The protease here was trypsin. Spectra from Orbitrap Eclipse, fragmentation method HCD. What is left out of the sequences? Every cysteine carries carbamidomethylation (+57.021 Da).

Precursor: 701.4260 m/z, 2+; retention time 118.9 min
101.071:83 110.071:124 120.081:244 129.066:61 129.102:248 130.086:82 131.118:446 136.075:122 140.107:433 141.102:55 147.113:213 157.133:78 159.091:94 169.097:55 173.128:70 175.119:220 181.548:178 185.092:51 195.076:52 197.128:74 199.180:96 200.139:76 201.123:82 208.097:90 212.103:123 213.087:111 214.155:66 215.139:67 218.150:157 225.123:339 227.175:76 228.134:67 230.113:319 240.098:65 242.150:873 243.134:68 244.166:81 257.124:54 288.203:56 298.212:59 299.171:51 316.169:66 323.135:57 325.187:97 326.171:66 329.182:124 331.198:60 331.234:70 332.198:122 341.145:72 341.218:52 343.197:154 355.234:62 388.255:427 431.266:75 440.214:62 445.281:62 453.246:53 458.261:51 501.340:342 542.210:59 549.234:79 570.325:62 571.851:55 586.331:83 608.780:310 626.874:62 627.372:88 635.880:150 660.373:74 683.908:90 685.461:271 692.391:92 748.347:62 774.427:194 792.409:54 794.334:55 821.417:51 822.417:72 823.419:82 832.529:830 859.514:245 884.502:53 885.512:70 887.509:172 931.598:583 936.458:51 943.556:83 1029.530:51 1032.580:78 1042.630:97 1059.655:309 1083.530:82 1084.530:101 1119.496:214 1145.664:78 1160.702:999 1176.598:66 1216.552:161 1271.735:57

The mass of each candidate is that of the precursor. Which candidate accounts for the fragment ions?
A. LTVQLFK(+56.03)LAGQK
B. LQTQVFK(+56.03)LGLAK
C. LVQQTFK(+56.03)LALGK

Option: B; peptide: LQTQVFK(+56.03)LGLAK.

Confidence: 90%
Labelled peaks:
101.071 → Q immonium
120.081 → F immonium
129.102 → y(1)-18
130.086 → y(1)-17
147.113 → y(1)
200.139 → y(2)-18
201.123 → y(2)-17
212.103 → internal QT-18
214.155 → a(2)
218.150 → y(2)
225.123 → b(2)-17
228.134 → internal QV
230.113 → internal QT
242.150 → b(2)
298.212 → internal K(+56.03)L
325.187 → b(3)-18
326.171 → b(3)-17
329.182 → internal TQV
331.234 → y(3)
332.198 → internal FK(+56.03)
343.197 → b(3)
355.234 → internal K(+56.03)LG
388.255 → y(4)
431.266 → internal VFK(+56.03)
445.281 → internal FK(+56.03)L
453.246 → b(4)-18
501.340 → y(5)
570.325 → b(5)
571.851 → y(10)-18^2
635.880 → y(11)-18^2
685.461 → y(6)
832.529 → y(7)
931.598 → y(8)
1042.630 → y(9)-17
1059.655 → y(9)
1160.702 → y(10)
1271.735 → y(11)-17